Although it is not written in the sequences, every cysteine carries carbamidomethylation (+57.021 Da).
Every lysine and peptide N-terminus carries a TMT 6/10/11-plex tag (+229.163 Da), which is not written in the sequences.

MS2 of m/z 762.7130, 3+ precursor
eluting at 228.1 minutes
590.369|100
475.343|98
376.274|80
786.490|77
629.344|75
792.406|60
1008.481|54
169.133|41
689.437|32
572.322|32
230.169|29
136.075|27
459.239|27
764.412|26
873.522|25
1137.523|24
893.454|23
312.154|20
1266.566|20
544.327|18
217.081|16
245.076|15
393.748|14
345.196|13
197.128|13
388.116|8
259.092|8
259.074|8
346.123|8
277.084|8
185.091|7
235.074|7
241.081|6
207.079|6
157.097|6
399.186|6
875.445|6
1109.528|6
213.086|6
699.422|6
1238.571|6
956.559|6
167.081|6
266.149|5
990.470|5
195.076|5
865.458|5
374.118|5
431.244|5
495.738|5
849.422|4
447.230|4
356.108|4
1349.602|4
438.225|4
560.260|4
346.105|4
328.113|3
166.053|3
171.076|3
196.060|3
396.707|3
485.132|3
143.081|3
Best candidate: DNLGYTDEEM[Oxidation]SPVDVK, 0.99
Chemical formula: C92[13C]8H158N20[15N]2O36S
Precursor error: +1.4 ppm
Intensity explained: 94%
Bonds covered: 15 of 15
Neutral mass: 2285.117 Da
Fragment ions:
mz,ion
136.075,Y immonium
157.097,internal-SP-28
167.081,internal-SP-18
169.133,internal-PV-28
185.091,internal-SP
197.128,internal-PV
207.079,internal-M[Oxidation]S-28
217.081,internal-TD
230.169,intact tag
235.074,internal-M[Oxidation]S
241.081,internal-EE-18
245.076,internal-DE
259.074,internal-EM[Oxidation]-18
259.092,internal-EE
277.084,internal-EM[Oxidation]
312.154,internal-PVD
328.113,internal-TDE-18
345.196,b1
346.123,internal-TDE
356.108,internal-DEE-18
374.118,internal-DEE
376.274,y1
393.748,y5(2+)
399.186,internal-SPVD
431.244,a2
459.239,b2
475.343,y2
544.327,a3
572.322,b3
590.369,y3
629.344,b4
689.437,y4
764.412,a5
786.490,y5
792.406,b5
865.458,a6
873.522,y6
875.445,b6-18
893.454,b6
956.559,y7-64
990.470,b7-18
1008.481,b7
1109.528,a8
1137.523,b8
1238.571,a9
1266.566,b9
1349.602,b10-64

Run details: The sample derives from Chlamydomonas reinhardtii. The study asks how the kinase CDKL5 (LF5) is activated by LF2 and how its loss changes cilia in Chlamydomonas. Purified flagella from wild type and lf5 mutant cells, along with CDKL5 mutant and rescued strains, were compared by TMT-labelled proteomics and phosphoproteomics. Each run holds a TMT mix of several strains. Conditions of this sample: method: TMT 6-plex, Q Exactive Plus. Digestion was done with trypsin. For these spectra the fragmentation method was HCD.